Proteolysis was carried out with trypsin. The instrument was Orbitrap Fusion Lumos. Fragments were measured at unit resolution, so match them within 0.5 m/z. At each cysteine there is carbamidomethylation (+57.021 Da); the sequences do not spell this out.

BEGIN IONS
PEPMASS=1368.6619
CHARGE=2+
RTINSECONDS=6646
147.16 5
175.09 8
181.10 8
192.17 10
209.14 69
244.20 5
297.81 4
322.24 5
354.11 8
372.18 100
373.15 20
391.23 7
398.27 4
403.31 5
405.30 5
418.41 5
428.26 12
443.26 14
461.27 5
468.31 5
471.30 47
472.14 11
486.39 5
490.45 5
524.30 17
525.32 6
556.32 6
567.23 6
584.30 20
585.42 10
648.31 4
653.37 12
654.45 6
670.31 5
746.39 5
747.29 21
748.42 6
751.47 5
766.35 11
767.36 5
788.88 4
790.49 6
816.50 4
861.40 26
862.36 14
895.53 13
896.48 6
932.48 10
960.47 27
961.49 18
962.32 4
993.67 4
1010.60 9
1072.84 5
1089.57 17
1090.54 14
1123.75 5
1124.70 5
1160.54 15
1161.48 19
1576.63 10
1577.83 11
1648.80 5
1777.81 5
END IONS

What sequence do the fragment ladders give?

Precursor record: m/z 1368.6619 | charge 2+ | neutral mass 2735.309 Da.

Stepping through the y ions from the C-terminus, beginning from water plus a proton (19.018):
y1 175.09: +156.07 = R
y2 322.24: +147.15 = F
y4 524.30: +202.06 = a gap that could be A + M, or D + S, or T + T
y5 653.37: +129.07 = E
y6 766.35: +112.98 = L/I
y7 895.53: +129.18 = E
y8 1010.60: +115.07 = D
y9 1123.75: +113.15 = L/I
y? 1576.63: +452.88 = unidentified residues
Spacing between the final y ion and MH+: 1159.69 = unidentified residues

b series | from N-terminus | start H+ (1.007):
b2 209.14: +208.13 = a gap that could be A + H
b3 372.18: +163.04 = Y
b4 471.30: +99.12 = V
b5 584.30: +113.00 = L/I
b6 747.29: +162.99 = maybe Y
b7 861.40: +114.11 = N
b8 960.47: +99.07 = V
b9 1089.57: +129.10 = E
b10 1160.54: +70.97 = A

These steps get as far as [gap 208.13]YVL[gap 162.99]NVEA[gap 452.88]LDELE[gap 202.06]FR, leaving the gaps open. I and L are not distinguished.

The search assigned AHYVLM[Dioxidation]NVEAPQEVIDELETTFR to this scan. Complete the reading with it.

AH weighs 208.096, for the gap of 208.13.
M[Dioxidation] weighs 163.030, for the gap of 162.99.
PQEV weighs 453.222, for the gap of 452.88.
TT weighs 202.095, for the gap of 202.06.
Whole peptide: calculated 2735.311 Da, measured 2735.309.

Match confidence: 90%
Annotated peaks: y1 (175.09); y2 (322.24); y4 (524.30); y5 (653.37); y6 (766.35); y7 (895.53); y8 (1010.60); y9 (1123.75); y13 (1576.63); y13²⁺ (788.88); b2 (209.14); b3 (372.18); b4 (471.30); b5 (584.30); b6 (747.29); b7 (861.40); b8 (960.47); b9 (1089.57); b10 (1160.54); y3-H2O (405.30); b3-H2O (354.11); a2 (181.10); a4 (443.26); a5 (556.32); a8 (932.48); b3+i (373.15); b4+i (472.14); y4+i (525.32); b5+i (585.42); y5+i (654.45); y6+i (767.36); b7+i (862.36); y7+i (896.48); b8+i (961.49); b9+i (1090.54)